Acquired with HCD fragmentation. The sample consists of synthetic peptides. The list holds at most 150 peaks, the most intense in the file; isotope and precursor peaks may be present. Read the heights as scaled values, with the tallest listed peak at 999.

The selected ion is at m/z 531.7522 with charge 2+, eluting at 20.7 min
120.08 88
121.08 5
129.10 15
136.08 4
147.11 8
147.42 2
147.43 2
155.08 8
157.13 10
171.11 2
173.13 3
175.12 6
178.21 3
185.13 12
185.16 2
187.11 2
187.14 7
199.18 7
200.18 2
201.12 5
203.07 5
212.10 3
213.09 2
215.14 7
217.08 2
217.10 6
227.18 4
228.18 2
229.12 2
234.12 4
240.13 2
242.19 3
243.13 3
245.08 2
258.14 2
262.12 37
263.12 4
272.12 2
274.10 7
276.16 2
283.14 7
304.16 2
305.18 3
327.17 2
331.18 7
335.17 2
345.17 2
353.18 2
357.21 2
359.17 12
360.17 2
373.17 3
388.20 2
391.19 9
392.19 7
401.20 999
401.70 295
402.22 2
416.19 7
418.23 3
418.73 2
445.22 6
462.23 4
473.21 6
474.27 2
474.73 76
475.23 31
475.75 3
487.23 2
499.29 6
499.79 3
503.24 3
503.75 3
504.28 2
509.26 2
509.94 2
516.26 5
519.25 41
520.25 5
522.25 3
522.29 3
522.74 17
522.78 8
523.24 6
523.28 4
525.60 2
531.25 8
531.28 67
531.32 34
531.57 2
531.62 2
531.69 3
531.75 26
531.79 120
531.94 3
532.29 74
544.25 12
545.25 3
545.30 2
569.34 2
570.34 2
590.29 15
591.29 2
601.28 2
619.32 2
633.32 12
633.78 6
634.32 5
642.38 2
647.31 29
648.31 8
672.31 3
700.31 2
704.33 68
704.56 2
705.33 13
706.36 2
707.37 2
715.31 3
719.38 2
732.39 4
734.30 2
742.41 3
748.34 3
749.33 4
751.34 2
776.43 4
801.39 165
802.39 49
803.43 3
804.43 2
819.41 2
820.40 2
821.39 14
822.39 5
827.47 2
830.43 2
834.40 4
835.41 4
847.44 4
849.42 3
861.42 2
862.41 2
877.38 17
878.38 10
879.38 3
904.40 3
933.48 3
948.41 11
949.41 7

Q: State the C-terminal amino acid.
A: Arginine, written R.

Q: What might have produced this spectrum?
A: GGFPGGAGASER (high, 99%)

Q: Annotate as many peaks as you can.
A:
- F immonium, 120.08
- F immonium iso1, 121.08
- PG internal, 155.08
- y1+, 175.12
- PGG internal, 212.10
- SE internal, 217.08
- a3+, 234.12
- b3+, 262.12
- b3+ iso1, 263.12
- PGGA internal, 283.14
- y2+, 304.16
- a4+, 331.18
- b4+, 359.17
- b4+ iso1, 360.17
- a5+, 388.20
- y3+, 391.19
- y9++, 401.20
- y9++ iso1, 401.70
- b5+, 416.19
- y4+, 462.23
- b6+, 473.21
- y10++, 474.73
- y10++ iso1, 475.23
- y11++, 503.24
- y11++ iso1, 503.75
- a7+, 516.26
- y5+, 519.25
- y5+ iso1, 520.25
- parent++, 531.75
- b7+, 544.25
- b7+ iso1, 545.25
- y6+, 590.29
- y6+ iso1, 591.29
- b8+, 601.28
- y7+, 647.31
- y7+ iso1, 648.31
- b9+, 672.31
- y8+, 704.33
- y8+ iso1, 705.33
- y9+, 801.39
- y9+ iso1, 802.39

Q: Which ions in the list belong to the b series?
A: b3, b4, b5, b6, b7, b8 and b9.

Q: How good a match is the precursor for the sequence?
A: The calculated m/z is 531.7518, so the error is +0.8 ppm.